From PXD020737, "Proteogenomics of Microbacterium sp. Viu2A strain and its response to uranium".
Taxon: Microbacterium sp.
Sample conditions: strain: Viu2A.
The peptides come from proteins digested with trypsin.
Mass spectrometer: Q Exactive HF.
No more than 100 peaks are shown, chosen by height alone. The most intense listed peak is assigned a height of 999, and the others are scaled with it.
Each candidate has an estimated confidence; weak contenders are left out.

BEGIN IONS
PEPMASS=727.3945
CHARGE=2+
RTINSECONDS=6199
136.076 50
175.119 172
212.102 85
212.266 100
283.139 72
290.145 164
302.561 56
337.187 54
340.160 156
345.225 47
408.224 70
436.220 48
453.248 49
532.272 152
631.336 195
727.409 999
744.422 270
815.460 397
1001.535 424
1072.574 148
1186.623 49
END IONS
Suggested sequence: IGPNAWALVIEDR
Probability: 0.99
Other contenders: none close
Modified residues: none
Elemental formula: C66H104N18O19
Matched intensity: 63%
Bond coverage: 9 of 12
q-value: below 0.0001
Peak annotations:
175.119  y1
212.102  internal-PN
283.139  internal-PNA
290.145  y2
340.160  internal-GPNA
436.220  b5-NH3
453.248  b5
532.272  y4
631.336  y5
744.422  y6
815.460  y7
1001.535  y8
1072.574  y9
1186.623  y10